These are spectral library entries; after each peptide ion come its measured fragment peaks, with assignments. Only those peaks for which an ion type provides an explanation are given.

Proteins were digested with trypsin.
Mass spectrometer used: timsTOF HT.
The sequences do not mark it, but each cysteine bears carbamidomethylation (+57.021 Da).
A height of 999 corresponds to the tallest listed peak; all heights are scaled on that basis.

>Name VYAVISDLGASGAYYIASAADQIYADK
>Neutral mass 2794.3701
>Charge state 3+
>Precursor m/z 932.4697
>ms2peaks
263.144 | 112 b2
333.175 | 435 y3
405.249 | 252 a4
433.241 | 380 b4
496.241 | 490 y4
541.263 | 66 y10 2+
546.333 | 199 b5
609.323 | 198 y5
737.390 | 162 y6
748.391 | 119 b7
852.409 | 376 y7
861.462 | 134 b8
918.500 | 141 b9
923.447 | 988 y8
967.968 | 68 y19 2+
989.537 | 229 b10
994.480 | 424 y9
1081.515 | 999 y10
1115.579 | 322 b12-H2O
1152.550 | 584 y11
1204.613 | 297 b13
1265.649 | 274 y12
1367.697 | 264 b14
1530.747 | 508 b15
1714.879 | 209 b17
1783.885 | 155 b18-H2O
1854.917 | 135 b19-H2O
1934.932 | 191 y19
2300.161 | 135 b23
2363.144 | 97 y23
Match confidence: 99%

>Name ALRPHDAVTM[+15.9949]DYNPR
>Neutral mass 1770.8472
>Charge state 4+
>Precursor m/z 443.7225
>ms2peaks
272.173 | 159 y2
341.226 | 140 b3
369.191 | 99 y3-NH3
386.218 | 274 y3
549.275 | 304 y4
603.289 | 76 b11-H2O 2+
612.295 | 104 b11 2+
664.307 | 172 y5
690.373 | 638 b6
761.406 | 999 b7
860.475 | 300 b8
943.509 | 337 b9-H2O
961.523 | 155 b9
Match confidence: 99%

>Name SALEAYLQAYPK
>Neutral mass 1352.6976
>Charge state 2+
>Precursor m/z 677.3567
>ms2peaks
244.169 | 178 y2
272.161 | 164 b3
313.189 | 48 internal LQA
314.171 | 79 internal ALE
401.205 | 248 b4
407.228 | 277 y3
444.248 | 45 a5
472.240 | 102 b5
476.249 | 211 internal AYLQ
477.233 | 78 internal LEAY
478.264 | 257 y4
598.320 | 121 y10 2+
606.324 | 280 y5
635.302 | 154 b6
719.408 | 837 y6
865.446 | 49 y7-NH3
882.470 | 514 y7
947.484 | 66 b9
953.506 | 999 y8
1082.553 | 594 y9
Match confidence: 99%